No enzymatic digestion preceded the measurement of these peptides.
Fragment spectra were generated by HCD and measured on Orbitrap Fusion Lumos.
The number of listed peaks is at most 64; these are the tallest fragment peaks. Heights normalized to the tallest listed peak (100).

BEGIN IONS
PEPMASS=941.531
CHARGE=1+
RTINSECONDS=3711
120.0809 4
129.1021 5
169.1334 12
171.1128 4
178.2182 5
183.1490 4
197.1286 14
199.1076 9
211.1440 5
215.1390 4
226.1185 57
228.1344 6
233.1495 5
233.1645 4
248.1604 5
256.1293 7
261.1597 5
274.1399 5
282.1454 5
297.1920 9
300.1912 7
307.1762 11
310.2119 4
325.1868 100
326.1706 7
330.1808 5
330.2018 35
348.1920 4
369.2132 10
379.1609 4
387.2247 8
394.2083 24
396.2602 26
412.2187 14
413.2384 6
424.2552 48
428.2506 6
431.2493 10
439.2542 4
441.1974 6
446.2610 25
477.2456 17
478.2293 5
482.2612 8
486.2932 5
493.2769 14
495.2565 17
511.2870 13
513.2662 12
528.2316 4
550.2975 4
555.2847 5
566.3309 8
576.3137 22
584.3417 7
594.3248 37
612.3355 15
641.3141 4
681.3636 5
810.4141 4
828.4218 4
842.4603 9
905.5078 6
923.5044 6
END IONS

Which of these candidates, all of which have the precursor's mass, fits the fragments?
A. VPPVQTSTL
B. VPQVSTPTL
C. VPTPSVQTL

VPQVSTPTL, option B.

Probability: 99%
Annotation:
233.1495  y2 +TL
330.2018  y3 +P
431.2493  y4 +T
842.4603  y8
197.1286  b2 +VP
325.1868  b3 +Q
424.2552  b4 +V
511.2870  b5 +S
612.3355  b6 +T
215.1390  y2-H2O
413.2384  y4-H2O
493.2769  b5-H2O
594.3248  b6-H2O
169.1334  a2
297.1920  a3
396.2602  a4
584.3417  a6
171.1128  int TP-CO
199.1076  int TP
226.1185  int PQ
228.1344  int QV
412.2187  int PQVS
513.2662  int PQVST